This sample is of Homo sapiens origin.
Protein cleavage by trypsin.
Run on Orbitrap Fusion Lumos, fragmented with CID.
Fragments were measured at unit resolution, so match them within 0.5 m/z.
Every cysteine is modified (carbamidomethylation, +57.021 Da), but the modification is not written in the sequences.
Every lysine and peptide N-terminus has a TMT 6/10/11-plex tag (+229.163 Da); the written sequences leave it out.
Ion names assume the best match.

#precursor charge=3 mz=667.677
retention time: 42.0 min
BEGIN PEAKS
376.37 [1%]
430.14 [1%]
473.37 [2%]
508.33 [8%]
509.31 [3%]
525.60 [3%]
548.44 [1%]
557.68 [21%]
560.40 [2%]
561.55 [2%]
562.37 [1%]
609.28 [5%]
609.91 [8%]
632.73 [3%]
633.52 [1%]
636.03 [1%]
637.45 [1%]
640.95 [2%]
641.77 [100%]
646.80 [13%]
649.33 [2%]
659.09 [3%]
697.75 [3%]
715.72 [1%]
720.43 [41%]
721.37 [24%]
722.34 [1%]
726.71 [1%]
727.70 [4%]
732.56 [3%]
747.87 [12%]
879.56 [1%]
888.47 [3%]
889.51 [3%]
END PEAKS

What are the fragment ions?
641.77 y9^2, 720.43 b4, 721.37 b4 iso1, 557.68 y7^2, 747.87 b11-H2O^2 or y11^2, 508.33 b2, 888.47 b6, 509.31 b2 iso1, 732.56 y4

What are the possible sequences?
- YDPDPAPHM(+15.99)ENLK (0.95)

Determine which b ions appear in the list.
b2, b4 and b6.

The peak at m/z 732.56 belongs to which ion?
Assignment for m/z 732.56: y4, i.e. the last 4 residues (ENLK), charge 1+.